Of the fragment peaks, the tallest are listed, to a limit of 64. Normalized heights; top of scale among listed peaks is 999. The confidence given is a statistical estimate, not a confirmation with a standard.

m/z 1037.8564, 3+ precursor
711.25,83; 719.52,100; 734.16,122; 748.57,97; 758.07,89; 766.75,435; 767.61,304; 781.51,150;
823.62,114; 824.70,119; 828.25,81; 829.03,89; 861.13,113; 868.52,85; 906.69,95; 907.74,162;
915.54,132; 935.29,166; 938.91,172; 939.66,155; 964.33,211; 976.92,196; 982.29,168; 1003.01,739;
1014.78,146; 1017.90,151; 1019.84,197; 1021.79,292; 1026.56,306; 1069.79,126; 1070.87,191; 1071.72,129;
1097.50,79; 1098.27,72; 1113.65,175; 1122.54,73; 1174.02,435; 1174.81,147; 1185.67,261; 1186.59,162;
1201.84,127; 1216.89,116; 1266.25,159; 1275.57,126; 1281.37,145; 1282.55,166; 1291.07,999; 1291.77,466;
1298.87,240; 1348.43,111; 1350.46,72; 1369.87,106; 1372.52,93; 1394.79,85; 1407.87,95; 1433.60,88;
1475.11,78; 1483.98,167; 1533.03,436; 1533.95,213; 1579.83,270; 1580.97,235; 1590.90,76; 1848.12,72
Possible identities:
* APEAYPHPIYNNVLPHIDVFLENGYTK | 0.90
Modifications: none; Molecular formula: C146H211N35O41; Error: -0.9 ppm; Share of listed intensity explained: 48%; Cleavages seen: 11 of 26; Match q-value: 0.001; Taxon: Staphylococcus aureus; Measured neutral mass: 3110.547 Da
Labelled peaks:
711.25,83 unknown; 719.52,100 unknown; 734.16,122 b13(2+); 748.57,97 b7-18; 758.07,89 unknown; 766.75,435 b7; 767.61,304 unknown; 781.51,150 unknown;
823.62,114 y14(2+); 824.70,119 y7; 828.25,81 unknown; 829.03,89 unknown; 861.13,113 y22(3+); 868.52,85 unknown; 906.69,95 unknown; 907.74,162 b16(2+);
915.54,132 y23(3+); 935.29,166 unknown; 938.91,172 unknown; 939.66,155 unknown; 964.33,211 b17(2+); 976.92,196 unknown; 982.29,168 y25(3+); 1003.01,739 unknown;
1014.78,146 unknown; 1017.90,151 unknown; 1019.84,197 unknown; 1021.79,292 b18(2+); 1026.56,306 unknown; 1069.79,126 unknown; 1070.87,191 y9; 1071.72,129 y9 iso1;
1097.50,79 unknown; 1098.27,72 unknown; 1113.65,175 unknown; 1122.54,73 unknown; 1174.02,435 y20(2+); 1174.81,147 unknown; 1185.67,261 y10; 1186.59,162 y10 iso1;
1201.84,127 unknown; 1216.89,116 unknown; 1266.25,159 unknown; 1275.57,126 unknown; 1281.37,145 unknown; 1282.55,166 unknown; 1291.07,999 y22(2+); 1291.77,466 unknown;
1298.87,240 y11; 1348.43,111 unknown; 1350.46,72 unknown; 1369.87,106 unknown; 1372.52,93 y23(2+); 1394.79,85 unknown; 1407.87,95 y24(2+); 1433.60,88 unknown;
1475.11,78 unknown; 1483.98,167 unknown; 1533.03,436 y13; 1533.95,213 y13 iso1; 1579.83,270 b14; 1580.97,235 b14 iso1; 1590.90,76 unknown; 1848.12,72 unknown

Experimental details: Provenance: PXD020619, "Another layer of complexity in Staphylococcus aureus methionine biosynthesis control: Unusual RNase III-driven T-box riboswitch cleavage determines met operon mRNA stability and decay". Organism(s): Staphylococcus aureus subsp. aureus str. Newman. Protein digestion was performed with trypsin. Fragment m/z values are accurate only to about 0.5.